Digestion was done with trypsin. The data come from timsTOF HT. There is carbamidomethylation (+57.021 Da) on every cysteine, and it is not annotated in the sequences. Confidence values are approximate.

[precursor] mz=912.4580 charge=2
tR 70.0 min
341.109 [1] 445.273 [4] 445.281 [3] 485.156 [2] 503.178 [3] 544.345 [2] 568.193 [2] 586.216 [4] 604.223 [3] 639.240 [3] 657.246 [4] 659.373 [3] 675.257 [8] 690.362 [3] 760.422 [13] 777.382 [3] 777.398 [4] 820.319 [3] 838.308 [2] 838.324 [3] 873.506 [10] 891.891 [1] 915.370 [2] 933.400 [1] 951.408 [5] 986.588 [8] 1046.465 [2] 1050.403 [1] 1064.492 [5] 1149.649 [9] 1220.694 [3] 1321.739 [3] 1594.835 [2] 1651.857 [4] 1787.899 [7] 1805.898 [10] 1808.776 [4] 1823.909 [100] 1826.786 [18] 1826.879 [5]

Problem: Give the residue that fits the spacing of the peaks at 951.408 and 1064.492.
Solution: The spacing of 113.084 matches leucine or isoleucine (L/I), whose residue mass is 113.084.

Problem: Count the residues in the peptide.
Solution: 18 residues.

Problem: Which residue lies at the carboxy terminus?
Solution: The residue is lysine (K).

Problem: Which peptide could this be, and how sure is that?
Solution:
#1 GDGEGSTAYLITDVQIGK (prob. 99%)

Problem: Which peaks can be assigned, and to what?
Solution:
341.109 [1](b4-18) 445.273 [4](none) 445.281 [3](y4) 485.156 [2](none) 503.178 [3](b6) 544.345 [2](y5) 568.193 [2](none) 586.216 [4](b7-18) 604.223 [3](b7) 639.240 [3](none) 657.246 [4](b8-18) 659.373 [3](y6) 675.257 [8](b8) 690.362 [3](none) 760.422 [13](y7) 777.382 [3](none) 777.398 [4](none) 820.319 [3](b9-18) 838.308 [2](none) 838.324 [3](b9) 873.506 [10](y8) 891.891 [1](none) 915.370 [2](none) 933.400 [1](b10-18) 951.408 [5](b10) 986.588 [8](y9) 1046.465 [2](none) 1050.403 [1](none) 1064.492 [5](b11) 1149.649 [9](y10) 1220.694 [3](y11) 1321.739 [3](y12) 1594.835 [2](y15) 1651.857 [4](y16) 1787.899 [7](none) 1805.898 [10](none) 1808.776 [4](none) 1823.909 [100](precursor) 1826.786 [18](none) 1826.879 [5](none)